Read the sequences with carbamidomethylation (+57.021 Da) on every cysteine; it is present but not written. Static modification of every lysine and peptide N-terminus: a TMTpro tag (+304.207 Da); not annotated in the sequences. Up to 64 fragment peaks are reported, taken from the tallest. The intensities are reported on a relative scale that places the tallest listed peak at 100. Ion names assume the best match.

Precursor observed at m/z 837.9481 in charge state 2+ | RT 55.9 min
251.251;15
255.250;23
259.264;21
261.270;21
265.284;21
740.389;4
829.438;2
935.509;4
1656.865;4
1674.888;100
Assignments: {"935.509": "y6", "740.389": "b4", "829.438": "prec-NH3++", "1674.888": "prec"}
Best hit: YGTNPSNGEK
Confidence: about even, 60%
Neutral mass: 1673.882 Da

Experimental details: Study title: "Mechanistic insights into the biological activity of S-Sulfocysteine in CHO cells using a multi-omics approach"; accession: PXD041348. Biological source: Cricetulus griseus. The digesting enzyme was trypsin. The spectra were recorded on timsTOF Pro.